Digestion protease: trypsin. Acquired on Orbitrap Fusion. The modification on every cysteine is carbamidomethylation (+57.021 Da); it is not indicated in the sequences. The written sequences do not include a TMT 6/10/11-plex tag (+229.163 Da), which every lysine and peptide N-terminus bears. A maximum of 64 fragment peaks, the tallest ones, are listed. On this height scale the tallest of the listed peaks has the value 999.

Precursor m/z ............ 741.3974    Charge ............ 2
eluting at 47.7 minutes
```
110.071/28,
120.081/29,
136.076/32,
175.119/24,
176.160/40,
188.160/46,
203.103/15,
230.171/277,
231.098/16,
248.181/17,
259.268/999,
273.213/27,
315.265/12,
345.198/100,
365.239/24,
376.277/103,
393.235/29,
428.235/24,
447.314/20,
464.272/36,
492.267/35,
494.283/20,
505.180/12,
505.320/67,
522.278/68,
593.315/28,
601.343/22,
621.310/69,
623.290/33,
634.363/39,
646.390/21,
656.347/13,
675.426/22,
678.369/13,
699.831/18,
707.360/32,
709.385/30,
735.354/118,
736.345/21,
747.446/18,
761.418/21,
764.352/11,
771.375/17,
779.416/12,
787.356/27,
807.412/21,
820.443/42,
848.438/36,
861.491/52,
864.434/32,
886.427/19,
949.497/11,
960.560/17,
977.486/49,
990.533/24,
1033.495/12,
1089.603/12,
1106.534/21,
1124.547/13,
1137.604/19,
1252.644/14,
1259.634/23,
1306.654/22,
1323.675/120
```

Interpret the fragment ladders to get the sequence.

The 2+ precursor ion, m/z 741.3974, has neutral mass 1480.780 Da.

y-ion ladder, read starting at the C-terminus, from H2O plus a proton (19.018):
y1 376.277: +357.259 = K(+229.16)
y2 505.320: +129.043 = E
y3 634.363: +129.043 = E
y4 747.446: +113.083 = L/I
y5 861.491: +114.045 = N
y6 990.533: +129.042 = E
y7 1137.604: +147.071 = F
The gap from the last y ion to the whole peptide (MH+) is 344.18, which corresponds to D with the terminal +229.16

The b-ion series, read from the N-terminus, with a start of 1.007 (one proton):
b1 345.198: +344.191 = D with the terminal +229.16
b2 492.267: +147.069 = F
b3 621.310: +129.043 = E
b4 735.354: +114.044 = N
b5 848.438: +113.084 = L/I
b6 977.486: +129.048 = E
b7 1106.534: +129.048 = E
MH+ - H2O - last b ion: 357.24 = K(+229.16)

The matching peptide is DFENIEEK; 1480.782 Da is its calculated mass. These steps cannot tell L from I.

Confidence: 0.99
Assignments: 120.081 imm(F), 230.171 tag ion, 345.198 b1, 376.277 y1, 464.272 a2, 492.267 b2, 505.320 y2, 593.315 a3, 621.310 b3, 634.363 y3, 707.360 a4, 735.354 b4, 747.446 y4, 820.443 a5, 848.438 b5, 861.491 y5, 977.486 b6, 990.533 y6, 1106.534 b7, 1137.604 y7